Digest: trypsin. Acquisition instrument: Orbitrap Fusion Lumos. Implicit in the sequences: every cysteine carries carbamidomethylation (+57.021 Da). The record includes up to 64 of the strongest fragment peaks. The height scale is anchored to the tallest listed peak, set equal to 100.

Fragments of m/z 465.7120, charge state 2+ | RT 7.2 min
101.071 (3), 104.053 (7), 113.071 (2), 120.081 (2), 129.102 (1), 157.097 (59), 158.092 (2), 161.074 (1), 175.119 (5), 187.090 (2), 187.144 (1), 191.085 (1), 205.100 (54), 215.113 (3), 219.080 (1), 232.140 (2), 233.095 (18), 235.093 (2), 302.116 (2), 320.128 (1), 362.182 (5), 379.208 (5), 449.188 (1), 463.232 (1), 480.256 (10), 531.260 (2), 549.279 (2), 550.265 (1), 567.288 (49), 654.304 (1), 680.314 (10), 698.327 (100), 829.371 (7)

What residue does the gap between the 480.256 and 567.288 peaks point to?
Observed 87.032, residue mass 87.032, matched to serine (S).

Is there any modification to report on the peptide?
No modification to report.

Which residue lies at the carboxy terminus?
Arginine, R.

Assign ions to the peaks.
175.119 y1, 232.140 y2, 379.208 y3, 480.256 y4, 567.288 y5, 698.327 y6, 829.371 y7, 233.095 b2, 158.092 y1-NH3, 215.113 y2-NH3, 362.182 y3-NH3, 463.232 y4-NH3, 549.279 y5-H2O, 550.265 y5-NH3, 680.314 y6-H2O, 205.100 a2, 191.085 internal MS-CO, 219.080 internal MS, 302.116 internal MST-H2O, 320.128 internal MST, 104.053 imm(M), 120.081 imm(F)

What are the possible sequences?
TMMSTFGR - firm, 99%

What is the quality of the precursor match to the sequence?
We calculate m/z 465.7122, so the error is -0.5 ppm.

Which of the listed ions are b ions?
b2.

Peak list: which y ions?
y1, y2, y3, y4, y5, y6 and y7.